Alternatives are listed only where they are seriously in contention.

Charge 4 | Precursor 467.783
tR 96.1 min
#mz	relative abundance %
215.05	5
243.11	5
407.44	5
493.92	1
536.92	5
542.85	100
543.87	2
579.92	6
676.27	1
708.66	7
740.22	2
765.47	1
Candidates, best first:
  LEPLSVAKLLKATVEKE (confidence 0.90)
Formula: C85H150N20O26
Explained intensity: 84%
Bonds covered: 3 of 16
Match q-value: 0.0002
Source protein: Probable electron transfer flavoprotein subunit beta (SPAC1805.02c, Q9UTH2)
Residues: 98-114
Organism: Schizosaccharomyces pombe
Stretches of unproven order: L1-E2, P3-L4, S5-K11, A12-E17
Labelled peaks: y15+++ at 542.85, y13++ at 708.66, a2+ at 215.05, b2+ at 243.11, y6+ at 676.27

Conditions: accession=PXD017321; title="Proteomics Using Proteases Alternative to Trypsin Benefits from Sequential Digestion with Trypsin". The sample under study is from Schizosaccharomyces pombe OY26. Conditions of this sample: strain: oy26; material: whole cell lysate; extract: in-gel digest with GluC. Proteins were proteolysed with Glu-C. Instrument = LTQ Orbitrap Elite; fragmentation = CID. Fragment tolerance: 0.5 m/z.